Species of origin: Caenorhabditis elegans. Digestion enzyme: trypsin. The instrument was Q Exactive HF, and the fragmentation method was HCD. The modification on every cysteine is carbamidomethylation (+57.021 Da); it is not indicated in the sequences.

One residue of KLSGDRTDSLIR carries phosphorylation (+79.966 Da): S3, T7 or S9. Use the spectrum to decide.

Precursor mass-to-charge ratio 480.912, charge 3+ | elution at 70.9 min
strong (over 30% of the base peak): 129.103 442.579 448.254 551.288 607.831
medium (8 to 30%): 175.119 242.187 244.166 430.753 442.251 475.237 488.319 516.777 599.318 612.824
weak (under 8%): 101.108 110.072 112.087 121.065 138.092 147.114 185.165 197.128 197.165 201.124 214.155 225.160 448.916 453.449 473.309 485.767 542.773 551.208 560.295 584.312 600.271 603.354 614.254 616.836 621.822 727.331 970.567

Fits S3, not T7: y7(2+) at 430.753 and y9(2+) at 516.777. S3, not S9, is consistent with y7(2+) at 430.753, y4 at 488.319 and y9(2+) at 516.777. Result: site S3, KLS[Phospho]GDRTDSLIR.

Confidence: very high, 99%
Annotation: 101.108 (a1); 112.087 (imm(R-17)); 175.119 (y1); 201.124 (SL internal); 225.160 (b2-17); 242.187 (b2); 430.753 (y7(2+)); 448.254 (precursor-98(3+)); 475.237 (precursor-17(3+)); 488.319 (y4); 516.777 (y9(2+)); 551.288 (y10-98(2+)); 600.271 (y10(2+)); 607.831 (y11-98(2+))